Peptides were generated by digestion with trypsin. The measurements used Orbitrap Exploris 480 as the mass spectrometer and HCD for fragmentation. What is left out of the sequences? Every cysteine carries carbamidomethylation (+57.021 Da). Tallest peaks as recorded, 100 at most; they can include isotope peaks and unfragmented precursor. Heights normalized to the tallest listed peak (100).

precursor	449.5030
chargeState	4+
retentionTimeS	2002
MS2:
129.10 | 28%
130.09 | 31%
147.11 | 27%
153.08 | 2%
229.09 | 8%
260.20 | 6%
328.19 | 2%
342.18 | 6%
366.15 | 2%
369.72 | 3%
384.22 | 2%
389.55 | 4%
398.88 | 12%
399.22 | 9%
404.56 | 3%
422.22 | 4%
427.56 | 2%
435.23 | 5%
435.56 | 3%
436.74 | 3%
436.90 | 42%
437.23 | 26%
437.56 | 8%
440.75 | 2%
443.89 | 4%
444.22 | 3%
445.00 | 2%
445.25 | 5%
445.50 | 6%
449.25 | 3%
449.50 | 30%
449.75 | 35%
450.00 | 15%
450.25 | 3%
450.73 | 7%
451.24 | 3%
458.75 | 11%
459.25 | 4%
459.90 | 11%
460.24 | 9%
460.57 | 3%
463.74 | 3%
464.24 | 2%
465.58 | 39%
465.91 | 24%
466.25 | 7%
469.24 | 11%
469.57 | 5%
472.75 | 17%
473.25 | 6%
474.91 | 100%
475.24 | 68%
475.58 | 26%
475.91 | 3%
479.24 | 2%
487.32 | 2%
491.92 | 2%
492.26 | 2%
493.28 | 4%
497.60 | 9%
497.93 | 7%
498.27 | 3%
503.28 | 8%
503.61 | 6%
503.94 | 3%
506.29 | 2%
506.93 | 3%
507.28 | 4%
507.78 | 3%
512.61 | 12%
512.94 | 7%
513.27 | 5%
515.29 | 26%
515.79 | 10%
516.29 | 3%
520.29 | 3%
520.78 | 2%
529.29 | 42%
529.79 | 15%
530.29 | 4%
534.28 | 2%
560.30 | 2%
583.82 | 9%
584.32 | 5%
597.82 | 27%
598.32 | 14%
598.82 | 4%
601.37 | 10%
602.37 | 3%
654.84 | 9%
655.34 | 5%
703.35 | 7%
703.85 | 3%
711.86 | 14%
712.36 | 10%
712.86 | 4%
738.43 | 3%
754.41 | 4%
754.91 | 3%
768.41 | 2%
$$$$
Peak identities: 129.10 [y1-H2O]; 130.09 [y1-NH3]; 147.11 [y1]; 229.09 [internal NN]; 260.20 [y2]; 328.19 [b5++]; 342.18 [internal NNL]; 366.15 [internal HNN]; 369.72 [y6++]; 398.88 [b10+++]; 399.22 [b10+++ isotope]; 422.22 [b7++]; 436.90 [b11+++]; 437.23 [b11+++ isotope]; 437.56 [b11+++ 2nd isotope]; 445.00 [prec-H2O++++]; 445.25 [prec-NH3++++]; 445.50 [prec-NH3++++ isotope]; 449.50 [prec++++]; 449.75 [prec++++ isotope]; 450.00 [prec++++ 2nd isotope]; 450.25 [prec++++ 3rd isotope]; 463.74 [b8-H2O++]; 464.24 [b8-H2O++ isotope]; 472.75 [b8++]; 473.25 [b8++ isotope]; 474.91 [b12+++]; 475.24 [b12+++ isotope]; 475.58 [b12+++ 2nd isotope]; 475.91 [b12+++ 3rd isotope]; 479.24 [internal LHNN]; 487.32 [y4]; 512.61 [b13+++]; 512.94 [b13+++ isotope]; 513.27 [b13+++ 2nd isotope]; 520.29 [b9-H2O++]; 520.78 [b9-H2O++ isotope]; 529.29 [b9++]; 529.79 [b9++ isotope]; 530.29 [b9++ 2nd isotope]; 597.82 [b10++]; 598.32 [b10++ isotope]; 598.82 [b10++ 2nd isotope]; 601.37 [y5]; 602.37 [y5 isotope]; 654.84 [b11++]; 655.34 [b11++ isotope]; 703.35 [b12-NH3++]; 703.85 [b12-NH3++ isotope]; 711.86 [b12++]; 712.36 [b12++ isotope]; 712.86 [b12++ 2nd isotope]; 738.43 [y6]; 768.41 [b13++]
Suggested sequence: VNRRESTTLHNNLLK (99%)
Modifications: none
Molecular formula: C75H131N27O24
Precursor error: -1.7 ppm
Explained intensity: 71%
Bonds covered: 9 of 14
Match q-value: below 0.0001